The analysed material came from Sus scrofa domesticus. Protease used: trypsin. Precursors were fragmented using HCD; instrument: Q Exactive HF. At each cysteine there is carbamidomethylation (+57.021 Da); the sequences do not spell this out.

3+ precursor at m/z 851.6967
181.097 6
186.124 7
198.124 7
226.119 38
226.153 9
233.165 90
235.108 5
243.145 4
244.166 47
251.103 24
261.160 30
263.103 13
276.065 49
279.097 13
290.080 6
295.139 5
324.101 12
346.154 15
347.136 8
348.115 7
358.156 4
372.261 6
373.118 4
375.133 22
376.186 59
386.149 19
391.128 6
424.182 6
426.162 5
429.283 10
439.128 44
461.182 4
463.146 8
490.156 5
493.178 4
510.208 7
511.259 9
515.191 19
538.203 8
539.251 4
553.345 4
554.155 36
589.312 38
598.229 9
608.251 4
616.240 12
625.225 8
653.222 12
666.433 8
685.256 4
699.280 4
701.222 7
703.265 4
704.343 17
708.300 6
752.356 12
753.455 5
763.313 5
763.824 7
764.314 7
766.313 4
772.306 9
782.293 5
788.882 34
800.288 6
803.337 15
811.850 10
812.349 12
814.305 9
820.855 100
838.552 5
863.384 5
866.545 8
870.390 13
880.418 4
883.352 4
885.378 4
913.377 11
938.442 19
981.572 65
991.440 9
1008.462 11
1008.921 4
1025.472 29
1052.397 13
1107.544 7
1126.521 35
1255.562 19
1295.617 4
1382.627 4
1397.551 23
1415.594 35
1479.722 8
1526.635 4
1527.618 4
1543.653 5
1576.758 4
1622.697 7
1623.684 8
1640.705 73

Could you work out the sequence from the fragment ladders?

Neutral precursor mass: 2552.068 Da, from m/z 851.6967 at charge 3+.

y-ion series, C-terminus onward, starting at 19.018 (water plus a proton):
y2 244.166: +225.148 = a gap that could be K + P
y3 372.261: +128.095 = K
y4 429.283: +57.022 = G
y5 589.312: +160.029 = C(+57.02)
y6 704.343: +115.031 = D
y8 938.442: +234.099 = a gap that could be A + Y, or F + S, or H + P
y9 1025.472: +87.030 = S
y10 1126.521: +101.049 = T
y11 1255.562: +129.041 = E
y12 1415.594: +160.032 = C(+57.02)
y13 1543.653: +128.059 = Q
y14 1640.705: +97.052 = P
MH+ minus the last y ion: 912.37 = a gap (residues unknown)

b series read N-terminus first; origin at a proton (1.007):
b2 261.160: +260.153 = a gap that could be F + L/I
b3 376.186: +115.026 = D
b4 539.251: +163.065 = Y
b5 699.280: +160.029 = C(+57.02)
b6 814.305: +115.025 = D
b7 913.377: +99.072 = V

Result: {260.153}DYCDVPQCETS{234.099}DCGK{225.148}, incomplete where a mass is shown.

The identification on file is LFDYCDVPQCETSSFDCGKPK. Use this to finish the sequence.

260.153 Da is LF, whose residues add up to 260.152.
234.099 Da is SF, whose residues add up to 234.100.
225.148 Da is PK, whose residues add up to 225.148.
Whole peptide: calculated 2552.066 Da, measured 2552.068.

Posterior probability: 99%
Peak labels: 186.124 is int. GK, 198.124 is int. PQ-CO, 226.119 is int. PQ, 226.153 is y2-H2O+, 233.165 is a2+, 235.108 is int. SF, 244.166 is y2+, 251.103 is int. DY-CO, 261.160 is b2+, 263.103 is int. FD, 276.065 is int. CD, 279.097 is int. DY, 290.080 is int. CE, 324.101 is int. YC, 346.154 is int. CGK, 372.261 is y3+, 373.118 is int. CET-H2O, 375.133 is int. CDV, 376.186 is b3+, 386.149 is int. PQC, 391.128 is int. CET, 429.283 is y4+, 439.128 is int. DYC, 461.182 is int. DCGK, 511.259 is a4+, 515.191 is int. PQCE, 539.251 is b4+, 554.155 is int. DYCD, 589.312 is y5+, 616.240 is int. PQCET, 699.280 is b5+, 704.343 is y6+, 708.300 is y12++, 763.824 is y13-NH3++, 811.850 is y14-H2O++, 812.349 is y14-NH3++, 814.305 is b6+, 820.855 is y14++, 870.390 is y15++, 885.378 is a7+, 913.377 is b7+, 938.442 is y8+, 1025.472 is y9+, 1126.521 is y10+, 1255.562 is y11+, 1415.594 is y12+, 1526.635 is y13-NH3+, 1543.653 is y13+, 1622.697 is y14-H2O+, 1623.684 is y14-NH3+, 1640.705 is y14+